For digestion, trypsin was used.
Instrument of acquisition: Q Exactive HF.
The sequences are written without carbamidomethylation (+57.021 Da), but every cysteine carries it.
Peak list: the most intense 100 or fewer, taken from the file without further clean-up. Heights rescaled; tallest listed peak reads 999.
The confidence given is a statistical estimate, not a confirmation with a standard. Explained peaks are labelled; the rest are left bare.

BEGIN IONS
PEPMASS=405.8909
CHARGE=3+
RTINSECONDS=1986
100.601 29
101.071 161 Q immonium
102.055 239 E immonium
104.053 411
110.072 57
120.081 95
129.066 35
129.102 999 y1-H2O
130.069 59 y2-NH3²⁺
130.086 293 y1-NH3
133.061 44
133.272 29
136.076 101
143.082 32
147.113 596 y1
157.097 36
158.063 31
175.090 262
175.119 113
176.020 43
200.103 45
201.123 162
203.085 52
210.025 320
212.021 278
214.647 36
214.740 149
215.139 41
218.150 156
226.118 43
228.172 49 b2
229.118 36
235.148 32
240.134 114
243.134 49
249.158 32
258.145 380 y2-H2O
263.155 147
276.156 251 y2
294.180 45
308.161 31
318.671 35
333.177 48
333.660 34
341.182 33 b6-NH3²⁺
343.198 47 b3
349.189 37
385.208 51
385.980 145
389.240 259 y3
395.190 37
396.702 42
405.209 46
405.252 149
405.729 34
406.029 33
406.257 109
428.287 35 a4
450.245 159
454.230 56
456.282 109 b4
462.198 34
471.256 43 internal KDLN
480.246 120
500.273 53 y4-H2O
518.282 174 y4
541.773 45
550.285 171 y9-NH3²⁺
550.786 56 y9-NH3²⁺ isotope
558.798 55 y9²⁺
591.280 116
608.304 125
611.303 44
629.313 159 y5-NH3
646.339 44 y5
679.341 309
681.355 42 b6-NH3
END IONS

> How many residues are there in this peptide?
Length: 10 residues.

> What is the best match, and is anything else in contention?
VKDLNQEIEK
Estimated confidence: confident, 99%

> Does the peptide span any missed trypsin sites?
The number of missed sites is 1: after K2.

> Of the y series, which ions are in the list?
y1, y2, y3, y4, y5 and y9.

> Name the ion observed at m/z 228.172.
m/z 228.172 is labelled b2, which refers to the first 2 residues (VK), charge 1+.